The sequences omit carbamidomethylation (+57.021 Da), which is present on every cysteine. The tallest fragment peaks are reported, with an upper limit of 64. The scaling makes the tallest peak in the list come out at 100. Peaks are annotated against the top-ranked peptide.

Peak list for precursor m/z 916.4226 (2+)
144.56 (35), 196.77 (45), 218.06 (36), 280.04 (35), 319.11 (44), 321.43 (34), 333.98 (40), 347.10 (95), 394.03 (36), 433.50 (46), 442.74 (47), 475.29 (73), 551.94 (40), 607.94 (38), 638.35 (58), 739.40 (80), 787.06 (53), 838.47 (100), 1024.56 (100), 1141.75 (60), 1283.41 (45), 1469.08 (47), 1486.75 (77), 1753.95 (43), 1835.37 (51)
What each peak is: y_4 (475.29); y_5 (638.35); y_6 (739.40); y_7 (838.47); y_9 (1024.56); b_2 (218.06); b_3 (347.10); a_3 (319.11)
Shortlist:
- CGETSDSASVVTYSQLK	90%
Mass error: +0.0 ppm; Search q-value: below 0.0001; Neutral mass: 1830.831 Da; Order taken from the database: C1-G2, T4-A8, S9-V10, S14-K17

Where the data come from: The sample was sourced from Dicentrarchus labrax. Sample conditions: material: liver; time: 85 days of feeding. Proteolysis: trypsin. Instrument | Q Exactive.